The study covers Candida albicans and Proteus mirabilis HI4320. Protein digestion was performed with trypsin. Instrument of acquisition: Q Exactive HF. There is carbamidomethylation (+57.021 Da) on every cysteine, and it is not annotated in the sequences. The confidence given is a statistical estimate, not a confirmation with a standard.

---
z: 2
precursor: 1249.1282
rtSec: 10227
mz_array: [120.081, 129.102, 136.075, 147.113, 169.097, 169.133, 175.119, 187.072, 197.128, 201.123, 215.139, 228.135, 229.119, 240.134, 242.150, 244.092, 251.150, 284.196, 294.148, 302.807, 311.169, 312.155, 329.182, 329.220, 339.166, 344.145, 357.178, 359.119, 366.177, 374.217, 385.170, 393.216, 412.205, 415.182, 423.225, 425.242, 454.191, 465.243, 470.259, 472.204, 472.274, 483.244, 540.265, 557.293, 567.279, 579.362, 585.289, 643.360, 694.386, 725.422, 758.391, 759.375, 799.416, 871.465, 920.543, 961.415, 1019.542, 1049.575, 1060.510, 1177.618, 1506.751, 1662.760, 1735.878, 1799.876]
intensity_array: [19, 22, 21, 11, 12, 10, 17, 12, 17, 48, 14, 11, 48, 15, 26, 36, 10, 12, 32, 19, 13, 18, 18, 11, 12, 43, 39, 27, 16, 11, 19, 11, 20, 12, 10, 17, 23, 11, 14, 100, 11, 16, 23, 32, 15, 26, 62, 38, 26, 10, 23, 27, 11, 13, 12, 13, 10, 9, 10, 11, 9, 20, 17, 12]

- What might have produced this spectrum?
  DLDAGLLTEEQAQELIDHLVM[Oxidation]K
Conf.: 99%
Not ruled out: none

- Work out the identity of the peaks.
  y1-H2O at 129.102; y1 at 147.113; a2 at 201.123; b2 at 229.119; internal-AGL at 242.150; internal-DAG at 244.092; internal-GLL at 284.196; y2 at 294.148; y3-CH4SO at 329.220; b3 at 344.145; internal-LDAG at 357.178; internal-IDH at 366.177; y3 at 393.216; b4 at 415.182; b5-H2O at 454.191; internal-DHLV at 465.243; b5 at 472.204; a6 at 557.293; b6-H2O at 567.279; y5-CH4SO at 579.362; b6 at 585.289; y5 at 643.360; y6-CH4SO at 694.386; y6 at 758.391; b8 at 799.416; y7 at 871.465; y15-CH4SO at 1735.878; y15 at 1799.876

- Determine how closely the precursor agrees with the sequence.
  The theoretical m/z is 1249.1282, which gives an error of 0.0 ppm.